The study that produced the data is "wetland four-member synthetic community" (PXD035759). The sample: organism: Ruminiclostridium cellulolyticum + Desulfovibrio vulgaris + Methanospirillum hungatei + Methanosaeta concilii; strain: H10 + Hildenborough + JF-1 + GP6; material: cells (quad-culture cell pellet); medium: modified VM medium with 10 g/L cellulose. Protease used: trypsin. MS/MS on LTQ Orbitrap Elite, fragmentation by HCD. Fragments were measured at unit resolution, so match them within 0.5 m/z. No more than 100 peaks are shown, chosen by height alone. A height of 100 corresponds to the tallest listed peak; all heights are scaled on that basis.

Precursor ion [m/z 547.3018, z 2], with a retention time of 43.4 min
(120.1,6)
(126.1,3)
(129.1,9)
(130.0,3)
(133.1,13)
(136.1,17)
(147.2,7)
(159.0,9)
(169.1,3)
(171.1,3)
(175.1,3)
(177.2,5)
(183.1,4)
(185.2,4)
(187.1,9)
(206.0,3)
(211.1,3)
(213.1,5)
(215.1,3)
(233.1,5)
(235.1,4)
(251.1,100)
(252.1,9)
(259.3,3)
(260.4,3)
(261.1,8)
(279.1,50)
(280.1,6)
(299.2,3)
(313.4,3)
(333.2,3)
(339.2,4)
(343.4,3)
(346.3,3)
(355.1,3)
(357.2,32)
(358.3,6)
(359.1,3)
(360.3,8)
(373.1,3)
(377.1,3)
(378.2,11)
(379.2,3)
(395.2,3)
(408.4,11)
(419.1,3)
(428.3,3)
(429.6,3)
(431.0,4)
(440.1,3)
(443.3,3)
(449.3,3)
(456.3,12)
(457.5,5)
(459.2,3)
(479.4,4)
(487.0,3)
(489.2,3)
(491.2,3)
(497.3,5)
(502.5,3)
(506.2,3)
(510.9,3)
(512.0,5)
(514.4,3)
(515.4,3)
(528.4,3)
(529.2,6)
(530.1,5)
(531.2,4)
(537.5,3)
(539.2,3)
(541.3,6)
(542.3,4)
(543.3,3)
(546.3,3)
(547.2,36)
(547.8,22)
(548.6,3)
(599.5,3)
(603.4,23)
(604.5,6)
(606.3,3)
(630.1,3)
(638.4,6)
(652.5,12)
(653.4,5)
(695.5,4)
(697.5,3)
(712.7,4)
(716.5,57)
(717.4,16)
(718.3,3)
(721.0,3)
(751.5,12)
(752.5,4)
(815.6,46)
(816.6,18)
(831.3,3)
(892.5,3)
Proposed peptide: DYVLM[+15.9949]VPLK
How sure: 99%
Error: +0.1 ppm | Intensity explained: 55% | Backbone bonds with an ion: 6 of 8 | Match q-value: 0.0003 | Protein: Copper amine oxidase domain protein (Ccel_1942, B8I3E7) | Order taken from the database: D1-Y2, P7-L8
Annotated peaks:
* 129.1 = y1-H2O
* 136.1 = Imm-Y
* 147.2 = y1
* 251.1 = a2
* 261.1 = b2-H2O
* 279.1 = b2
* 339.2 = y3-H2O
* 357.2 = y3
* 358.3 = y3 M+1
* 360.3 = b3-H2O
* 378.2 = b3
* 379.2 = b3 M+1
* 408.4 = y7 2+
* 456.3 = y4
* 457.5 = y4 M+1
* 491.2 = b4
* 603.4 = y5
* 604.5 = y5 M+1
* 716.5 = y6
* 717.4 = y6 M+1
* 815.6 = y7
* 816.6 = y7 M+1